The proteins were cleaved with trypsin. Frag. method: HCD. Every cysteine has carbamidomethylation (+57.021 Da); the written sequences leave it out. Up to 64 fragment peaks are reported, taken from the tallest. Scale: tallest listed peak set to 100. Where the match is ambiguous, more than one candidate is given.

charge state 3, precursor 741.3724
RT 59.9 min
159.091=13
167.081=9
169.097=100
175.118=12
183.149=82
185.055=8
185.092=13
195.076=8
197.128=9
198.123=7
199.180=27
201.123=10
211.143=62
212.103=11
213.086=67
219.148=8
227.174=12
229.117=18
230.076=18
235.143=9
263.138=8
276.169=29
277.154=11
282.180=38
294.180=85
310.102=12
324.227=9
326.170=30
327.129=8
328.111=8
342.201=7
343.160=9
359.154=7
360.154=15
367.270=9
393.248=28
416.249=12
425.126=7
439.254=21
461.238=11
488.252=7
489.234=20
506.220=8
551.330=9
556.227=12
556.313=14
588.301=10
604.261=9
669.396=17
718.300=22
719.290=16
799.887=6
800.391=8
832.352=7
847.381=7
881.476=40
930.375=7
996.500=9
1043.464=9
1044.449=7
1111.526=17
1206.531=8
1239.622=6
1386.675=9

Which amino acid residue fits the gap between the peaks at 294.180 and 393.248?
The distance between the peaks is 99.068, which fits the residue mass of valine (V), 99.068.

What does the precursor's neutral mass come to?
The neutral mass is 2221.095 Da, from (m/z − 1.00728) × 3.

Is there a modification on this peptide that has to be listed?
No reportable modification.

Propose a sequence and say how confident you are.
APLIDNPDFKDDPDLYVFK, secure

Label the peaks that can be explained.
| m/z | ion |
|---|---|
| 169.097 | b2 |
| 197.128 | y3++ |
| 276.169 | y2-H2O |
| 277.154 | y2-NH3 |
| 282.180 | b3 |
| 294.180 | y2 |
| 324.227 | int. PLI |
| 326.170 | int. PDL |
| 327.129 | int. DNP |
| 328.111 | int. DDP |
| 342.201 | int. LID |
| 343.160 | int. IDN |
| 359.154 | int. KDD |
| 360.154 | int. PDF |
| 393.248 | y3 |
| 439.254 | int. PLID |
| 489.234 | int. PDLY |
| 506.220 | int. DFKD |
| 556.313 | y4 |
| 588.301 | int. PDLYV |
| 669.396 | y5 |
| 718.300 | int. PDFKDD |
| 799.887 | y13++ |
| 800.391 | y13++ isotope |
| 881.476 | y7 |
| 996.500 | y8 |
| 1111.526 | y9 |
| 1239.622 | y10 |

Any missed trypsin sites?
The chain stayed uncut after K10, which makes 1.